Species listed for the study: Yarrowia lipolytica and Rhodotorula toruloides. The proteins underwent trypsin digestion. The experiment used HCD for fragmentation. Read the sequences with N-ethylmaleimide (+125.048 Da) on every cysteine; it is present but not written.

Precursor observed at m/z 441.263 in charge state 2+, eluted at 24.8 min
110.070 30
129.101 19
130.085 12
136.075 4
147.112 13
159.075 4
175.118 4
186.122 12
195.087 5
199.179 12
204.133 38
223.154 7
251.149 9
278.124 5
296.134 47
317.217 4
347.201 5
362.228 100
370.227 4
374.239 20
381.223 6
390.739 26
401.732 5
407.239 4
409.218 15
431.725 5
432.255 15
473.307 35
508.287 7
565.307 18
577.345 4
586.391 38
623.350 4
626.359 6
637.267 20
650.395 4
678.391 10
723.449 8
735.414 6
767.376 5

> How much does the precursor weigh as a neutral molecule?
Subtract 1.00728 from the m/z and multiply the result by 2: 880.511 Da.

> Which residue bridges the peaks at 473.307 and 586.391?
Gap 113.084: leucine or isoleucine (L/I), residue mass 113.084.

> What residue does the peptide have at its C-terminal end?
Lysine, symbol K.

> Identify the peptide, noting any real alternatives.
#1 TGHIVGIGK, 99%

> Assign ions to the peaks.
y1 +K 147.112 | y2 +G 204.133 | y3 +I 317.217 | y4 +G 374.239 | y5 +V 473.307 | y6 +I 586.391 | y7 +H 723.449 | y7^2 362.228 | y8^2 +G 390.739 | b2 +TG 159.075 | b3 +H 296.134 | b4 +I 409.218 | b5 +V 508.287 | b6 +G 565.307 | b7 +I 678.391 | b8 +G 735.414 | y1-H2O 129.101 | y1-NH3 130.085 | y2-H2O 186.122 | b3-H2O 278.124 | a4 381.223 | a7 650.395 | parent-H2O^2 432.255 | int GH 195.087 | int HI-CO 223.154 | int HI 251.149 | int GHIV 407.239 | imm. H 110.070

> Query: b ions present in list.
b2, b3, b4, b5, b6, b7 and b8.

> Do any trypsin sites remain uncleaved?
None present.

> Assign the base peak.
That's y7^2 at m/z 362.228, in other words the last 7 residues (HIVGIGK), charge 2+.